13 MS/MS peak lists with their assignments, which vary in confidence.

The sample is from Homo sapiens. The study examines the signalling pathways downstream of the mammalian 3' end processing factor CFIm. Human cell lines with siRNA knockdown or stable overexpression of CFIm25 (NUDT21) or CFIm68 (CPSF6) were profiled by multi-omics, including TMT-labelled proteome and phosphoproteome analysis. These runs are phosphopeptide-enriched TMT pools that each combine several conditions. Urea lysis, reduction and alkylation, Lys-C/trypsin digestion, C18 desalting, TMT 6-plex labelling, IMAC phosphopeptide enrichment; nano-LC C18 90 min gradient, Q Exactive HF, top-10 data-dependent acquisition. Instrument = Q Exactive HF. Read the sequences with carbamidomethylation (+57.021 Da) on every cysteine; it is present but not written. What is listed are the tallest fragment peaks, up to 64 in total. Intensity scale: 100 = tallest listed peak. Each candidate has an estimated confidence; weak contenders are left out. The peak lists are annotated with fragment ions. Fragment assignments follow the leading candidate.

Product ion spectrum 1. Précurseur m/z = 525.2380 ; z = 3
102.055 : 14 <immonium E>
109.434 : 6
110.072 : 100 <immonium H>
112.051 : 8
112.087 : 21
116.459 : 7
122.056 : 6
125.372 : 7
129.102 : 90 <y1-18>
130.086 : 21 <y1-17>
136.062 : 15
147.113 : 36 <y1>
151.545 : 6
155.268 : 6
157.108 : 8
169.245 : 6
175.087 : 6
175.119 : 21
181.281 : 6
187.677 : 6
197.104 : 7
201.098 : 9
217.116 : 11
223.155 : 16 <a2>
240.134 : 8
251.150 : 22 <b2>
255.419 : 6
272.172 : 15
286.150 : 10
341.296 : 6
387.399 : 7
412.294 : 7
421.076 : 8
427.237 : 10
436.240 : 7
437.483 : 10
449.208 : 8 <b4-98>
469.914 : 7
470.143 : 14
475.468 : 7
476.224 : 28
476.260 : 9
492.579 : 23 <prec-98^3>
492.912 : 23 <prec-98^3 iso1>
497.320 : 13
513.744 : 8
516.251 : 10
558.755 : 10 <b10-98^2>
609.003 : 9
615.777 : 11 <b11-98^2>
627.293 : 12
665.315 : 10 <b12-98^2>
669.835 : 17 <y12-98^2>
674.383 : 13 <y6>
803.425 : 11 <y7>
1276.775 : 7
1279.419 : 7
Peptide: HIS(+79.97)ESHEKGENVK, 60% or HISES(+79.97)HEKGENVK, 40%
The peaks do not settle the modification site.

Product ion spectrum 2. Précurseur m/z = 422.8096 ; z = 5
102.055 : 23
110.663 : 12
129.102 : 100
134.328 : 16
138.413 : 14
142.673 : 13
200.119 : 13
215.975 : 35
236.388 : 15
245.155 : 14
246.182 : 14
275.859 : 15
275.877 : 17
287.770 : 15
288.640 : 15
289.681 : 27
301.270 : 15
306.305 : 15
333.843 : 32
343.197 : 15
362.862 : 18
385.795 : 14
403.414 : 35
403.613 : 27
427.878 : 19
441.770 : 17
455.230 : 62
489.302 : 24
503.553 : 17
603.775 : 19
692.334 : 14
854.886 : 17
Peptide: not identified

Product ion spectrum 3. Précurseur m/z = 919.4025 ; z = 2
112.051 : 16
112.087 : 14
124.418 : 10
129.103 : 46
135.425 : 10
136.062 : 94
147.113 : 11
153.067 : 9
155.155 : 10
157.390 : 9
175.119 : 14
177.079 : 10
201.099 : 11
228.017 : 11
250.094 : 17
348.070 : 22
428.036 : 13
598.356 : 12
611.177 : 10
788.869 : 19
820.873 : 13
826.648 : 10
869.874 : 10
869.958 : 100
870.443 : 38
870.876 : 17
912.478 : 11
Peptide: no reliable match

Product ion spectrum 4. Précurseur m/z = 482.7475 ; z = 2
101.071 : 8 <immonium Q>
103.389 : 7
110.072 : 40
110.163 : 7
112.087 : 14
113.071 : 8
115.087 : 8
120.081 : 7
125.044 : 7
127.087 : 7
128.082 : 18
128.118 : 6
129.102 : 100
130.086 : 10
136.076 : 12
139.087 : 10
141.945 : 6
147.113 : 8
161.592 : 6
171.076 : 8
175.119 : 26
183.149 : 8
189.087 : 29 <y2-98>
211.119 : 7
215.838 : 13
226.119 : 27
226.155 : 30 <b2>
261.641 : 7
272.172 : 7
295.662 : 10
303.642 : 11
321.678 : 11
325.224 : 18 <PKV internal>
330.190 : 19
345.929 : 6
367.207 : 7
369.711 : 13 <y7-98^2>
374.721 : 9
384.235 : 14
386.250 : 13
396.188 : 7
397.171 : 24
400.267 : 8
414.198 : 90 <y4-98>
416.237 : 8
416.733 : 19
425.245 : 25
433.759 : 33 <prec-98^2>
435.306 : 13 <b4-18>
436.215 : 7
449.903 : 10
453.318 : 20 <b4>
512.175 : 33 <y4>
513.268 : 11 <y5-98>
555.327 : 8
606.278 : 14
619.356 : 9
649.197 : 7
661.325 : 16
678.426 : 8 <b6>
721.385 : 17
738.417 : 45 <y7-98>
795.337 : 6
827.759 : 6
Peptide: KPKVPQS(+79.97)T, 85% or KPKVPQST(+79.97), 10%
The peaks do not settle the modification site.
Share of listed intensity explained: 34%
Bonds covered: 3 of 7

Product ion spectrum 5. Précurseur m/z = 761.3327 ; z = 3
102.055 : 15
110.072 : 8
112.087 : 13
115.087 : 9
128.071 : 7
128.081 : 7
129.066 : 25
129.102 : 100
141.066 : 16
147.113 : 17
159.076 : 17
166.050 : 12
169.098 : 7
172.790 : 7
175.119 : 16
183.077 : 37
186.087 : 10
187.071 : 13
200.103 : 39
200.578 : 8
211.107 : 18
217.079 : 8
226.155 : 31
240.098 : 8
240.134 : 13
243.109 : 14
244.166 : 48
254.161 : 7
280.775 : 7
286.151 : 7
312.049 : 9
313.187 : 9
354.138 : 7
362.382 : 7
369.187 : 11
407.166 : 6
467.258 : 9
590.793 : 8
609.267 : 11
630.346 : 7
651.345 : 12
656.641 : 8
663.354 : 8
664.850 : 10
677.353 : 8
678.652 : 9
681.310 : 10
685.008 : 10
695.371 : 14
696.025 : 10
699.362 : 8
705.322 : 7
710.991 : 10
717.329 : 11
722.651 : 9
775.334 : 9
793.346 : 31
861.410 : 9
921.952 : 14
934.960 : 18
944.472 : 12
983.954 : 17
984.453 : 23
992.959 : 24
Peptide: not identified

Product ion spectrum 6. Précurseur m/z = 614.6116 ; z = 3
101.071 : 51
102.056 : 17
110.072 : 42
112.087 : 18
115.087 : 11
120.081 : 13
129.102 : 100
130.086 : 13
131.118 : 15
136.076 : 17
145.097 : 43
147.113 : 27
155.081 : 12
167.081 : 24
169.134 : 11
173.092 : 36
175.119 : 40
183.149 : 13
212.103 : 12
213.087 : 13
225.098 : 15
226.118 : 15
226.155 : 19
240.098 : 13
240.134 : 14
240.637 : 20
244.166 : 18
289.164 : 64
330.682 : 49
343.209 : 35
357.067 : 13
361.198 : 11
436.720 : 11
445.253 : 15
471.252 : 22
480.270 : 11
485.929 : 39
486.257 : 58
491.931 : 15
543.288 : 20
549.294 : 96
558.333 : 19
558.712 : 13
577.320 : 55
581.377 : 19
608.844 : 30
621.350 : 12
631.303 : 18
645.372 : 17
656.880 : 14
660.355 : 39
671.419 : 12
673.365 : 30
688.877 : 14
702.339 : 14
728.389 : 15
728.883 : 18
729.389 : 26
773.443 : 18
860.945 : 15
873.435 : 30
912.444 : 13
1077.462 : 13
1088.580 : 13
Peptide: not identified

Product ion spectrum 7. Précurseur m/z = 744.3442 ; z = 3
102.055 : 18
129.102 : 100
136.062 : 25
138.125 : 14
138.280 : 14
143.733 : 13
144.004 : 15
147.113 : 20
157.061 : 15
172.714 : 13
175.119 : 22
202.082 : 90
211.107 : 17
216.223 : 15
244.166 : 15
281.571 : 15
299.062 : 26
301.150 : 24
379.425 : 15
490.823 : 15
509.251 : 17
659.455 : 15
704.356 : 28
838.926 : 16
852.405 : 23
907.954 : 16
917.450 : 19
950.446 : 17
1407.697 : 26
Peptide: no reliable match

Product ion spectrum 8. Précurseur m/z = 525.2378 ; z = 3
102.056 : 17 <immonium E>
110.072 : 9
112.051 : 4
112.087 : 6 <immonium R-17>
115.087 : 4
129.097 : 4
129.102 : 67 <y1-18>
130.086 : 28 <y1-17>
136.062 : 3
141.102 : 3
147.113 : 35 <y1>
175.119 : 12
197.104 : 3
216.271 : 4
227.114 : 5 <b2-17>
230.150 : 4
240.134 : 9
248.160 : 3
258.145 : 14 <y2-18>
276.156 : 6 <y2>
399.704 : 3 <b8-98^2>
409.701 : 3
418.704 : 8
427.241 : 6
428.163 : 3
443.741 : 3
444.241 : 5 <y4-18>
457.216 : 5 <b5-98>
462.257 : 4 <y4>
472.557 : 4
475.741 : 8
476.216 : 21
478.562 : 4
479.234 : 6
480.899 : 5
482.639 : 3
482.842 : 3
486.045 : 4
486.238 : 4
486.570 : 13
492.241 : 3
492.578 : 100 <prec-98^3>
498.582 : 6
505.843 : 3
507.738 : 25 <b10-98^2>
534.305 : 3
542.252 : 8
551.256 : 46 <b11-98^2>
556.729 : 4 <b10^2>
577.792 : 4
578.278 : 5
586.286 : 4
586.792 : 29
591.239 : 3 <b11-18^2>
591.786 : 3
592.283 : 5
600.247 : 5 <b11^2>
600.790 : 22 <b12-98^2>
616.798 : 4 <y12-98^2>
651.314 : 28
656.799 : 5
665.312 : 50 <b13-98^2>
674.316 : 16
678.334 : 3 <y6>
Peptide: SRSGS(+79.97)QGRTDSVEK, 55% or SRS(+79.97)GSQGRTDSVEK, 35% or S(+79.97)RSGSQGRTDSVEK, 5%
The peaks do not settle the modification site.

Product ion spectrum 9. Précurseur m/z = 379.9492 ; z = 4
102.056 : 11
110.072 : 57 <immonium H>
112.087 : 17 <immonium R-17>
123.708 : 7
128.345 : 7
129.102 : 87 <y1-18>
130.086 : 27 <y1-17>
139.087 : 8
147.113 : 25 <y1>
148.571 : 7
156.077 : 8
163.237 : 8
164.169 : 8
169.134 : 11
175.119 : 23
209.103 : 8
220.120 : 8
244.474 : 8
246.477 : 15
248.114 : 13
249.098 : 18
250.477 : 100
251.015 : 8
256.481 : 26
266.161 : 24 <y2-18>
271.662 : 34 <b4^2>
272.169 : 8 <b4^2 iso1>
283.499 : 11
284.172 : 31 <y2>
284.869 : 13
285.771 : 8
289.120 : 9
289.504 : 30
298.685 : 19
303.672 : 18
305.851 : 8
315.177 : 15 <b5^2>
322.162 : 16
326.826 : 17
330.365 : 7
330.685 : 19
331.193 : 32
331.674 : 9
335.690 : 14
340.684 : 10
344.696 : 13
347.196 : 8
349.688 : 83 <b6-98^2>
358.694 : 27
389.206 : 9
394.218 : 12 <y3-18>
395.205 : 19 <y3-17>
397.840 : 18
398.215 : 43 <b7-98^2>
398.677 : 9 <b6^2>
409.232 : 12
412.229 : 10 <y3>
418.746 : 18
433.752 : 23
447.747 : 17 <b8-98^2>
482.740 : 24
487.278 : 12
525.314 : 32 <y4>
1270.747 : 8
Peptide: RQTRSS(+79.97)PVLQHK, 90% or RQTRS(+79.97)SPVLQHK, 5%
The peaks do not settle the modification site.
Share of listed intensity explained: 43%
Bonds covered: 7 of 11

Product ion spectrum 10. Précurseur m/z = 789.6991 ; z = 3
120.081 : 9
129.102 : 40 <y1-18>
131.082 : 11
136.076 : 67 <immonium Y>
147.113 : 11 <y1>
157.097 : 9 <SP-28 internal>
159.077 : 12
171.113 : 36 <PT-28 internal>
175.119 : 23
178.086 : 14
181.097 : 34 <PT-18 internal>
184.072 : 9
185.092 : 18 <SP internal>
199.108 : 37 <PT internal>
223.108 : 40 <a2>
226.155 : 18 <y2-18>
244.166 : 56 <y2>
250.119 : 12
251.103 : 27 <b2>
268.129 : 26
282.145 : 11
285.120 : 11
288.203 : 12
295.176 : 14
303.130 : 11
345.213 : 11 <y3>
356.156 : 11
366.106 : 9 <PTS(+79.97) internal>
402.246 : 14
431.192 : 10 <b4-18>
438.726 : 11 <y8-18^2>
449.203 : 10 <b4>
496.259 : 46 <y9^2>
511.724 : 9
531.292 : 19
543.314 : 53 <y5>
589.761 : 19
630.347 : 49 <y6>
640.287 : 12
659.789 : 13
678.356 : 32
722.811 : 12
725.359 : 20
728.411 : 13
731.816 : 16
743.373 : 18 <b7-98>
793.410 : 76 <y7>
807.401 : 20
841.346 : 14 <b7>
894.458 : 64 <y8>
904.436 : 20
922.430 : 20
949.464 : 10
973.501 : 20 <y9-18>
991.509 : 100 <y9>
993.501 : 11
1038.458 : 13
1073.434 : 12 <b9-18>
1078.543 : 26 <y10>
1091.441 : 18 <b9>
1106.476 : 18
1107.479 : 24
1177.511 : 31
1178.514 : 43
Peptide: YSPTS(+79.97)PKYSPTSPTYSPTTPK, 80% or YSPT(+79.97)SPKYSPTSPTYSPTTPK, 5% or YSPTSPKYS(+79.97)PTSPTYSPTTPK, 5%
The peaks do not settle the modification site.

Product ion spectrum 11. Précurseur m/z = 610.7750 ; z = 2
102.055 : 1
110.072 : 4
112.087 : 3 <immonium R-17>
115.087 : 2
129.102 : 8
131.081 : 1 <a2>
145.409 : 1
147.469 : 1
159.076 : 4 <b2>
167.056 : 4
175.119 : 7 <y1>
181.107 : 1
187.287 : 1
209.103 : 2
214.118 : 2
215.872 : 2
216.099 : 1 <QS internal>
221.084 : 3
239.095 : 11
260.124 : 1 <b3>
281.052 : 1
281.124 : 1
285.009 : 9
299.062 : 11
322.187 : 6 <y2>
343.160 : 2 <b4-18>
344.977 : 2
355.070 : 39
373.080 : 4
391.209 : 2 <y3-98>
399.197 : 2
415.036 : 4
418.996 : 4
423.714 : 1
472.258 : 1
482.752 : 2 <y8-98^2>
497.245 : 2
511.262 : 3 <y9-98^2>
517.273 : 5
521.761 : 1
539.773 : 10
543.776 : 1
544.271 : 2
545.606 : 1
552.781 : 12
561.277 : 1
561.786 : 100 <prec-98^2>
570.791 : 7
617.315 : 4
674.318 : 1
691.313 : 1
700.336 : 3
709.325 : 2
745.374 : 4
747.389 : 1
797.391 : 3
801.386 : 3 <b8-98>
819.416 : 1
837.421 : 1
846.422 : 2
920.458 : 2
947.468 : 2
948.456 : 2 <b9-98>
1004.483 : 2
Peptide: TGTTQSRS(+79.97)FR, 80% or TGTTQS(+79.97)RSFR, 10% or TGTT(+79.97)QSRSFR, 5%
The peaks do not settle the modification site.

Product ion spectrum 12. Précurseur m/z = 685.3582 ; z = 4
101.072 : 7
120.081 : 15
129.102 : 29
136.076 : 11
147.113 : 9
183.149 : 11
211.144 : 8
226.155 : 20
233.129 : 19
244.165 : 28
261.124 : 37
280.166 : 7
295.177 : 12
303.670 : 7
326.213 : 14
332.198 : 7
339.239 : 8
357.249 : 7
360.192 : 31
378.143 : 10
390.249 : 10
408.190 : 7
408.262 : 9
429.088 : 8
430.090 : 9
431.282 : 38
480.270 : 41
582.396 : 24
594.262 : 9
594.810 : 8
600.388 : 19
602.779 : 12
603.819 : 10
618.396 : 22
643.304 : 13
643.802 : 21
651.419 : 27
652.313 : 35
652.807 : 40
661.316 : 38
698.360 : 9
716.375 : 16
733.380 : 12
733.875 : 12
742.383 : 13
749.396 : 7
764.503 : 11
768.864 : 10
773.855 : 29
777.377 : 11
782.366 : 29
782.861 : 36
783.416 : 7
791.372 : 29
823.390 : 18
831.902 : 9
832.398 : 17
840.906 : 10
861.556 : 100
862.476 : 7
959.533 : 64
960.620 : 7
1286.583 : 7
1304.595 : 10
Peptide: no peptide assigned

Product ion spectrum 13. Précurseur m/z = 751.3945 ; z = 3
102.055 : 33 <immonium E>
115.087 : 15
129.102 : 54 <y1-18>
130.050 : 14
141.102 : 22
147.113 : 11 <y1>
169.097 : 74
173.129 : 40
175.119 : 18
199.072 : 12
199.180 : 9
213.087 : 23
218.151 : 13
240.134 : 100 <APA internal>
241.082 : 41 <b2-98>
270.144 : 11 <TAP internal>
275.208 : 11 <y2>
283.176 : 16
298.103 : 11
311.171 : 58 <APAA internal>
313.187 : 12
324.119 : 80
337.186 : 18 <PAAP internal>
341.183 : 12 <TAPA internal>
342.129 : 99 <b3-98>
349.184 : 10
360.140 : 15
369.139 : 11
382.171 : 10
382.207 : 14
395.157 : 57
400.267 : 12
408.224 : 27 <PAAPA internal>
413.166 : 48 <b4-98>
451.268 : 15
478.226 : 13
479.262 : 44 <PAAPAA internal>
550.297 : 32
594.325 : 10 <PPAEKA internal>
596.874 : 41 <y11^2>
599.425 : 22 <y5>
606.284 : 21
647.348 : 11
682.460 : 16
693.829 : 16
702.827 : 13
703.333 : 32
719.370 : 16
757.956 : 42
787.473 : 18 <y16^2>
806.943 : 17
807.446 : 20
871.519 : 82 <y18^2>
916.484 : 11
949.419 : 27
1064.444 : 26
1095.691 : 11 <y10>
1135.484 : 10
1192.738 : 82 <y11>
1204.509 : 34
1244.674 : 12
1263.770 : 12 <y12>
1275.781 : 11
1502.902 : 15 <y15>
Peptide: (+42.01)-S(+79.97)ETAPAAPAAAPPAEKAPVKKK, 50% or (+42.01)-SET(+79.97)APAAPAAAPPAEKAPVKKK, 45%
The peaks do not settle the modification site.